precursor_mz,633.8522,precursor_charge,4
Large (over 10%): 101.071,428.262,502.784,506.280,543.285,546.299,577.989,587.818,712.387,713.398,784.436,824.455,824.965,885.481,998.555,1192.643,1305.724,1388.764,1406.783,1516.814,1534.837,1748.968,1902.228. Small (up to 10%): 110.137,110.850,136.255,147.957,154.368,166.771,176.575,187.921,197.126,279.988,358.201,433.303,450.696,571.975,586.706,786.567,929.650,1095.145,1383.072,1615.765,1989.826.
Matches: {"(+229.16)-K(+229.16)AC(+71.04)GDSTLTQITAGLDPVGR": "99%"}
Calculated monoisotopic mass: 2531.3783 Da; Precursor error: +0.5 ppm; Intensity explained: 68%; Bond coverage: 11 of 19; Protein match: Guanine nucleotide-binding protein G(I)/G(S)/G(T) subunit beta-2 (Gnb2, P62880); Protein positions: 23-42; Residues whose order the peaks leave open: K1-D5, G14-L15, P17-R20
Identified fragments:
| m/z | ion |
|---|---|
| 428.26 | y4 |
| 543.29 | y5 |
| 713.40 | y7 |
| 784.44 | y8 |
| 885.48 | y9 |
| 998.56 | y10 |
| 502.78 | b5^2 |
| 546.30 | b6^2 |
| 1192.64 | b7 |
| 1305.72 | b8 |
| 1406.78 | b9 |
| 1534.84 | b10 |
| 824.46 | b11^2 |
| 1748.97 | b12 |
| 587.82 | b7-H2O^2 |
| 1388.76 | b9-H2O |
| 1516.81 | b10-H2O |
| 101.07 | imm Q |

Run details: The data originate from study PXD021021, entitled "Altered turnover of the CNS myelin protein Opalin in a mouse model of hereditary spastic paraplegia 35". The sample analysed here came from Mus musculus. Conditions of this sample: material: brain myelin; mixed conditions: wild type and FA2H knockout at 6, 13 and 17 months. Proteins were proteolysed with trypsin. Mass spectrometer: LTQ Orbitrap Velos. Where isotope peaks gave a fragment's charge, it was converted to its singly charged m/z.